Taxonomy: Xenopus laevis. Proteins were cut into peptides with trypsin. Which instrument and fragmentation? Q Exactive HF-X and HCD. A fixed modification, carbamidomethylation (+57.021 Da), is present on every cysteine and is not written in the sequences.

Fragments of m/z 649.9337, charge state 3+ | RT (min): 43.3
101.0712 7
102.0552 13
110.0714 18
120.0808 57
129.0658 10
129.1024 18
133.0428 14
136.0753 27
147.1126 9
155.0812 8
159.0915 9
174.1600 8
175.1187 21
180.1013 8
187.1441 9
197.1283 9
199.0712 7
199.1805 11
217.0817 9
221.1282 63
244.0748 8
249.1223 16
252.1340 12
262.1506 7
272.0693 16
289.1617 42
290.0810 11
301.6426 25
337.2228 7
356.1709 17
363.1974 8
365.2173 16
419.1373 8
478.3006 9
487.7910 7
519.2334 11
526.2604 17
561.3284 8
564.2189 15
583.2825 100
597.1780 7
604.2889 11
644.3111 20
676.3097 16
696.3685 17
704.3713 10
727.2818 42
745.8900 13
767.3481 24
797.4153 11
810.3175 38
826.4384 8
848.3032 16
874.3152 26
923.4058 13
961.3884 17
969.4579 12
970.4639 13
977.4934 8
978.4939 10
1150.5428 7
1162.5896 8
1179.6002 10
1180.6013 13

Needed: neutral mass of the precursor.
Applying (m/z − 1.00728) × 3 yields 1946.779 Da.

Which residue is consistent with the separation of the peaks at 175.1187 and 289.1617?
That is a gap of 114.0430, so it matches asparagine (N) (residue mass 114.0429).

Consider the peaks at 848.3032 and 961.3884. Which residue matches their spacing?
Gap: 113.0852 | Match: leucine or isoleucine (L/I) | Residue mass: 113.0841

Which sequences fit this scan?
ECFCPPGLIM[Oxidation]YCDNR
Match confidence: 99%
Alternatives: -

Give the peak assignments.
Imm-F	120.08
y5	727.28
y2	289.16
y6-64	810.32
Imm-Y	136.08
y6	874.32
y1	175.12
y11-64^2+	644.31
b8	961.39
y11^2+	676.31
b2-18	272.07
b7	848.30
int(PPGL)	365.22
y4	564.22
Imm-C(cam)	133.04
a1	102.06
y7-64	923.41
int(PPG)	252.13
b2	290.08
int(PPGLI)	478.30
b3-18	419.14
b4	597.18
Likely co-fragmented peptide: TFFAHYPIGDTLGYTSR [z=3] - b2 249.12, y2 262.15, y3 363.20, y4 526.26, y5 583.28, b5 604.29, y6 696.37, b6 767.35, y7 797.42, y9 969.46, y11 1179.60